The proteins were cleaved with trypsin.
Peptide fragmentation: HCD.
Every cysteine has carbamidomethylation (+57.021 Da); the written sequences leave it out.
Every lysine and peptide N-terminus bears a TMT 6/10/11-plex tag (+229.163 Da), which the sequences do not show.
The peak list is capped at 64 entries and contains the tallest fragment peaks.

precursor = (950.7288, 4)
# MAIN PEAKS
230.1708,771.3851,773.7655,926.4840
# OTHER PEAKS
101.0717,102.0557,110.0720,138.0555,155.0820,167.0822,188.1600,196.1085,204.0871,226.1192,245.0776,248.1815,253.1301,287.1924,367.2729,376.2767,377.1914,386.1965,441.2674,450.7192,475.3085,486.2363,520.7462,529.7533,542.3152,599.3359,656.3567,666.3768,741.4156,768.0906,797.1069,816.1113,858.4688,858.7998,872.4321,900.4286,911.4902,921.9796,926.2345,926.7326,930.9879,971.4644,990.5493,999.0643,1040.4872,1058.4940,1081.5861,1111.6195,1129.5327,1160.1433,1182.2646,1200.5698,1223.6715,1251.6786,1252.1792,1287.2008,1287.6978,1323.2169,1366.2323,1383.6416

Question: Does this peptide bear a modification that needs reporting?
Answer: Yes, this peptide carries phosphorylation on S15.

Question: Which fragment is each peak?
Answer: 376.2767 is y1, 367.2729 is y2++, 475.3085 is y4++, 999.0643 is y12++, 666.3768 is y12+++, 1111.6195 is y14++, 741.4156 is y14+++, 1160.1433 is y15++, 773.7655 is y15+++, 287.1924 is b1, 441.2674 is b3, 542.3152 is b4, 599.3359 is b5, 656.3567 is b6, 771.3851 is b7, 900.4286 is b8, 971.4644 is b9, 1058.4940 is b10, 1129.5327 is b11, 1200.5698 is b12, 990.5493 is y12-NH3++, 1251.6786 is y18-H3PO4++, 1287.2008 is y19-H3PO4++, 1366.2323 is y21-H3PO4++, 1040.4872 is b10-H2O, 1383.6416 is b15-H3PO4, 872.4321 is a8, 926.2345 is prec-H3PO4++++, 155.0820 is PG internal, 226.1192 is PQ internal, 245.0776 is DE internal, 101.0717 is imm(Q), 102.0557 is imm(E), 230.1708 is tag ion, 1252.1792 is y18-H3PO4++ isotope, 1287.6978 is y19-H3PO4++ isotope

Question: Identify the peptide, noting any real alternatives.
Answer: GPGTGGDEASAAGGS(+79.97)PPQPPRLEYYESEKK - very high, 99%

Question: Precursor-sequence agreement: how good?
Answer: With a calculated m/z of 950.7250, the error comes to +4.0 ppm.

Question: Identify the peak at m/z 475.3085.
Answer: The signal at m/z 475.3085 is annotated y4++: the last 4 residues (SEKK), charge 2+.